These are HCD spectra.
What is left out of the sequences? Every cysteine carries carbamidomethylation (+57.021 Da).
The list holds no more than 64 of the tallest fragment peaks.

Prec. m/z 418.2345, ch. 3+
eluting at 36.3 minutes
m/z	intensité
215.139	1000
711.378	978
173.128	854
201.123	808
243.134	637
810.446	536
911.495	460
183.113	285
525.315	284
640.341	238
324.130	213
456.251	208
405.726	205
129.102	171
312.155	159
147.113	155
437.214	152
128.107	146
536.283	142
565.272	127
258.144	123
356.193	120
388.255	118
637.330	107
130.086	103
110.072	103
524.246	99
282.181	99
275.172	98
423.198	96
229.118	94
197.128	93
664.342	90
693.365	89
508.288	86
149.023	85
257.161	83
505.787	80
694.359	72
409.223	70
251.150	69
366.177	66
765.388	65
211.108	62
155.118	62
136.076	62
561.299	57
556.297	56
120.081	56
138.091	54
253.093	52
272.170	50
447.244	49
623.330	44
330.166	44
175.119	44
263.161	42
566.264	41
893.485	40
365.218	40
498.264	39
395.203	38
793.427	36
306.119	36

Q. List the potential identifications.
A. LEVTVADHIQK
Estimated confidence: very high

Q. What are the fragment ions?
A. y1 at 147.113, y2 at 275.172, y2 2+ at 138.091, y3 at 388.255, y4 at 525.315, y4 2+ at 263.161, y5 at 640.341, y6 at 711.378, y6 2+ at 356.193, y7 at 810.446, y7 2+ at 405.726, y8 at 911.495, y8 2+ at 456.251, y9 2+ at 505.787, b2 at 243.134, y1-H2O at 129.102, y1-NH3 at 130.086, y2-H2O at 257.161, y2-NH3 at 258.144, y4-NH3 at 508.288, y6-H2O at 693.365, y6-NH3 at 694.359, y7-NH3 at 793.427, y8-H2O at 893.485, y8-H2O 2+ at 447.244, y10-H2O 2+ at 561.299, a2 at 215.139, int(VT-CO) at 173.128, int(VT-H2O) at 183.113, int(VT) at 201.123, int(EV-H2O) at 211.108, int(EV) at 229.118, int(HI) at 251.150, int(DH) at 253.093, int(EVT-H2O) at 312.155, int(ADH) at 324.130, int(EVT) at 330.166, int(DHI) at 366.177, int(VADH) at 423.198, int(ADHI) at 437.214, imm H at 110.072

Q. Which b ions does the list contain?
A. b2.